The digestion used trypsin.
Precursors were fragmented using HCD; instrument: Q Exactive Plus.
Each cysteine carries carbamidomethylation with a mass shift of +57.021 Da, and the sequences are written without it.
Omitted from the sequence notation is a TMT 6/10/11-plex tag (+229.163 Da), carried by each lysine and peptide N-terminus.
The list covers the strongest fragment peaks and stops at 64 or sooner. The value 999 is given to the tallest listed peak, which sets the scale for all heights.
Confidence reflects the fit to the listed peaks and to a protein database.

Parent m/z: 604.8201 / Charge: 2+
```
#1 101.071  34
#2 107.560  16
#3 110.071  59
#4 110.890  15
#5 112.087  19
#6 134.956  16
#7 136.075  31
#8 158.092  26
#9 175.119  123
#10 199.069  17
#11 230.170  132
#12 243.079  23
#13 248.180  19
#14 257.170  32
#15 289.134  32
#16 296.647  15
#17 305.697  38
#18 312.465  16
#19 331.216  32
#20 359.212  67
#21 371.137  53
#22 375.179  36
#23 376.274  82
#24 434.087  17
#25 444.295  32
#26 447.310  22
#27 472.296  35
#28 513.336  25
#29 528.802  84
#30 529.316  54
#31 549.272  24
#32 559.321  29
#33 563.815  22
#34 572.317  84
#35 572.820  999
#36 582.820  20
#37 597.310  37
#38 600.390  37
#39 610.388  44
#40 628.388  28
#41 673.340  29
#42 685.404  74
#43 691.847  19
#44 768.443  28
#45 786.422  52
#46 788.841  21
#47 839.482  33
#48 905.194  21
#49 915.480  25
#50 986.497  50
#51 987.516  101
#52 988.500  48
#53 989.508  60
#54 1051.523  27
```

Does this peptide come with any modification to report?
Affirmative: oxidation on M6.

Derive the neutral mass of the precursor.
Evaluating 2 × (m/z − 1.00728) gives 1207.626 Da.

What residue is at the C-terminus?
Arginine (R)

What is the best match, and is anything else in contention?
ELGVGM(ox)AMR
How sure: probable
Alternative assignments: ELGVGMAM(ox)R (unlikely)
The fragments leave the site open.

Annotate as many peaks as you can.
112.087 is immonium R-17; 158.092 is y1-17; 175.119 is y1; 230.170 is tag ion; 289.134 is y2-17; 331.216 is a1; 359.212 is b1; 472.296 is b2; 529.316 is b3; 572.820 is parent-64^2; 600.390 is a4; 628.388 is b4; 673.340 is y7-64; 685.404 is b5; 768.443 is b6-64; 786.422 is y8-64; 839.482 is b7-64

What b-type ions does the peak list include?
b1, b2, b3, b4 and b5.